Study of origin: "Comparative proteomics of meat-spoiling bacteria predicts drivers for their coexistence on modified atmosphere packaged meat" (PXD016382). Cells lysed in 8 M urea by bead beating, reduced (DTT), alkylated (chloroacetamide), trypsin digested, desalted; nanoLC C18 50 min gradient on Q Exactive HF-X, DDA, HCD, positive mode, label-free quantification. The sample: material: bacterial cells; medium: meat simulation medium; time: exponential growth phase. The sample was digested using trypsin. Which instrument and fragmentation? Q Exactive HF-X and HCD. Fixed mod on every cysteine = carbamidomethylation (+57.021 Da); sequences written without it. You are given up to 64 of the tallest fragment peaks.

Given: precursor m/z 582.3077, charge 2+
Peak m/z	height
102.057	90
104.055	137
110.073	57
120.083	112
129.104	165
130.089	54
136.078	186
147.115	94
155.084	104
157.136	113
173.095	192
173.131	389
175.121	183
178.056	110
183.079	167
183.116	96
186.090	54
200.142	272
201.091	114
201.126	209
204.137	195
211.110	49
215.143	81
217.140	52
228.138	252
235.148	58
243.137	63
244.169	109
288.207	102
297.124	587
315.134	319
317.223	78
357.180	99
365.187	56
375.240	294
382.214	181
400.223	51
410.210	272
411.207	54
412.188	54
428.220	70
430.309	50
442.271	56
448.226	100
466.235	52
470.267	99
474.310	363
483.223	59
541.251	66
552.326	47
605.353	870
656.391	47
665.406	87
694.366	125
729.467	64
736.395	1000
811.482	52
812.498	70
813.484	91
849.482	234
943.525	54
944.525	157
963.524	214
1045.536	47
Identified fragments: 102.057 [a1]; 104.055 [immonium M]; 173.095 [a2]; 173.131 [internal SL-CO]; 175.121 [y1]; 183.079 [b2-H2O]; 183.116 [internal SL-H2O]; 186.090 [internal AN]; 200.142 [internal NL-CO]; 201.091 [b2]; 201.126 [internal SL]; 228.138 [internal NL]; 288.207 [y2]; 297.124 [b3-H2O]; 315.134 [b3]; 375.240 [y3]; 400.223 [a4]; 410.210 [b4-H2O]; 428.220 [b4]; 474.310 [y4]; 541.251 [b5-H2O]; 605.353 [y5]; 736.395 [y6]; 849.482 [y7]; 963.524 [y8]
Peptide matches:
- EANLMMVSLR (confident)
Elemental formula: C48H86N14O15S2; Bonds covered: 8 of 9; Neutral mass: 1162.601 Da; Residues whose order the peaks leave open: E1-A2